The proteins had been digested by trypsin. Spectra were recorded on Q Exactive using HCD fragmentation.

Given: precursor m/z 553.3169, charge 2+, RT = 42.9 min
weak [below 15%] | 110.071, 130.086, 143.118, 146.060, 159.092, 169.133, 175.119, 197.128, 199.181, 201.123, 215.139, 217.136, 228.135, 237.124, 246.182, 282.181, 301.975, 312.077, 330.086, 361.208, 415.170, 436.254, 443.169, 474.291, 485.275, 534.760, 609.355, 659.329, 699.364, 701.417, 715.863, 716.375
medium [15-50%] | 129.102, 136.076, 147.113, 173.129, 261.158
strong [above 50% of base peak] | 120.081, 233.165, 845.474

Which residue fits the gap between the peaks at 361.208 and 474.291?
Measured gap 113.083 versus residue mass 113.084: a match to leucine or isoleucine (L/I).

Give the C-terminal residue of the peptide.
K, lysine.

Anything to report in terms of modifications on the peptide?
No, nothing to report.

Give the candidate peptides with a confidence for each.
FIGSGGILDVK
Match confidence: confident

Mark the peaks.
{"233.165": "a2", "120.081": "immonium F", "845.474": "y9", "129.102": "y1-18", "261.158": "b2", "147.113": "y1", "246.182": "y2", "474.291": "y4", "701.417": "y7", "361.208": "y3", "228.135": "int. GGI", "130.086": "y1-17"}

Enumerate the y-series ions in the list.
y1, y2, y3, y4, y7 and y9.

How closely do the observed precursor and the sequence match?
Referenced to the computed m/z of 553.3162, the error is +1.2 ppm.

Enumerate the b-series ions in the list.
b2.

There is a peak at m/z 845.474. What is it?
At m/z 845.474: y9, corresponding to the last 9 residues (GSGGILDVK), charge 1+.